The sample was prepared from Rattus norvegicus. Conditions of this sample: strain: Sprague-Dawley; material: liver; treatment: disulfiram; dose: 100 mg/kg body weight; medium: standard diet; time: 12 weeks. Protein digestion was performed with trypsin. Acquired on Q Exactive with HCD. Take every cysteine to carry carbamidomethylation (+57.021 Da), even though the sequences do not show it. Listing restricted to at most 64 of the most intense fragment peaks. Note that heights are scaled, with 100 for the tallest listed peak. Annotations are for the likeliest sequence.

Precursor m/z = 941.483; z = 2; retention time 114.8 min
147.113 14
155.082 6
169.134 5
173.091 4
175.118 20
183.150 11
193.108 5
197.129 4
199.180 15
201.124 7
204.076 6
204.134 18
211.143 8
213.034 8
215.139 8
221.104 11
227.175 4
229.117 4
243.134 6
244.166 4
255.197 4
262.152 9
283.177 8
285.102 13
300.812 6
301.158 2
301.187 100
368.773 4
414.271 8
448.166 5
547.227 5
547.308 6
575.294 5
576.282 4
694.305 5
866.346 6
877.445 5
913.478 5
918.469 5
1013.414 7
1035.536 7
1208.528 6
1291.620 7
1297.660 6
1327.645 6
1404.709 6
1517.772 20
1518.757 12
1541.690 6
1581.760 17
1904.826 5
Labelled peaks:
- y1, 147.113
- y2, 204.134
- y3, 301.187
- y4, 414.271
- b2, 285.102
- b3, 448.166
- b4, 547.227
- b5, 694.305
- b7, 866.346
- b8, 1013.414
- b13, 1581.760
- y3-H2O, 283.177
- b2-CH4SO, 221.104
- b13-CH4SO, 1517.772
- internal PG, 155.082
- internal IP-CO, 183.150
- internal LI-CO, 199.180
- internal IP, 211.143
- internal LI, 227.175
Possible sequences:
1. HM[+15.9949]YVFGDFKDVLIPGK (99%)
PTMs: oxidation on M2; Chemical formula: C89H132N20O23S; Intensity explained: 59%; Backbone bonds with an ion: 10 of 15; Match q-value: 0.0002; Species: Rattus norvegicus; Observed mass: 1880.951 Da; Order not shown by the fragments: H1-M2, G6-D7, K9-L12